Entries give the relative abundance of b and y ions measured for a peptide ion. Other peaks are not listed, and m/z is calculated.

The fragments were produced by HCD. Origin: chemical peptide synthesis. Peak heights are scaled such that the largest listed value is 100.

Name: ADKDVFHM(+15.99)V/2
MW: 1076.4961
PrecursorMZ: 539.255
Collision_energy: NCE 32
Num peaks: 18
118.09 69 y1
187.07 29 b2
265.12 79 y2
315.17 9 b3
402.18 79 y3
407.20 100 b7(2+)
430.19 53 b4
446.22 49 y7(2+)
480.72 51 b8(2+)
503.74 29 y8(2+)
529.26 20 b5
549.25 49 y4
648.32 37 y5
676.33 39 b6
763.34 84 y6
813.39 55 b7
891.44 20 y7
1006.47 6 y8

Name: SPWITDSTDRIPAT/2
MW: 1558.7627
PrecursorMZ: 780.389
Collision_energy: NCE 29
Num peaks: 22
120.07 8 y1
185.09 28 b2
288.16 41 y3
371.17 88 b3
484.26 19 b4
557.34 9 y5
580.27 5 b10(2+)
585.30 6 b5
636.81 8 b11(2+)
672.37 4 y6
685.34 4 b12(2+)
688.35 4 y12(2+)
720.86 4 b13(2+)
736.87 6 y13(2+)
773.42 10 y7
860.45 28 y8
975.47 32 y9
1076.52 100 y10
1159.54 11 b10
1189.61 44 y11
1272.62 21 b11
1375.69 15 y12

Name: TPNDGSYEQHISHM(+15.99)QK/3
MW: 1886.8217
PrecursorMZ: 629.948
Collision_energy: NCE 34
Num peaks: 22
147.11 19 y1
199.11 56 b2
275.17 19 y2
313.15 6 b3
422.21 41 y3
428.18 19 b4
448.72 19 y7(2+)
512.75 16 y8(2+)
559.27 23 y4
565.23 23 b10(2+)
577.27 11 y9(2+)
646.30 100 y5
658.81 21 y10(2+)
730.83 63 y12(2+)
759.38 43 y6
788.35 68 y13(2+)
845.37 89 y14(2+)
893.89 16 y15(2+)
896.44 28 y7
992.40 9 b9
1024.50 15 y8
1153.54 10 y9

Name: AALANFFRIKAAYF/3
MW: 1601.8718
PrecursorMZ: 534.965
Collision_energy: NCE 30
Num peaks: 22
143.08 35 b2
166.09 13 y1
256.17 11 b3
329.15 26 y2
400.19 2 y3
446.25 2 b8(2+)
471.22 2 y4
508.29 2 y8(2+)
566.83 10 b10(2+)
581.82 5 y9(2+)
599.32 5 y5
602.35 2 b11(2+)
638.85 35 y10(2+)
674.36 100 y11(2+)
712.40 2 y6
730.91 85 y12(2+)
766.42 20 y13(2+)
868.50 2 y7
1015.57 4 y8
1132.66 6 b10
1162.64 2 y9
1276.68 3 y10

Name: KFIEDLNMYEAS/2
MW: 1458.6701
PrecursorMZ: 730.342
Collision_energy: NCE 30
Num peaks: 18
106.05 21 y1
177.09 39 y2
276.17 2 b2
306.13 8 y3
373.71 1 b6(2+)
389.25 10 b3
430.73 6 b7(2+)
469.19 4 y4
496.25 10 b8(2+)
518.30 7 b4
577.78 4 b9(2+)
633.32 11 b5
642.30 2 b10(2+)
746.41 12 b6
860.45 58 b7
991.49 100 b8
1154.56 35 b9
1283.60 23 b10

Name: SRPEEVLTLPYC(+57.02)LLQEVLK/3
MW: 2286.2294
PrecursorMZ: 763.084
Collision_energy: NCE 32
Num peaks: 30
147.11 24 y1
244.14 6 b2
260.20 22 y2
349.68 5 b6(2+)
359.27 11 y3
406.22 8 b7(2+)
456.74 32 b8(2+)
488.31 17 y4
501.79 4 y8(2+)
513.28 6 b9(2+)
599.28 34 b5
616.37 30 y5
631.84 70 y10(2+)
688.39 9 y11(2+)
698.35 65 b6
723.36 3 b12(2+)
729.45 43 y6
811.43 39 b7
836.44 3 b14(2+)
842.53 34 y7
912.48 78 b8
964.99 2 b16(2+)
1002.57 56 y8
1025.56 91 b9
1100.61 3 y18(2+)
1165.63 25 y9
1262.68 100 y10
1285.68 5 b11
1375.77 4 y11
1476.81 4 y12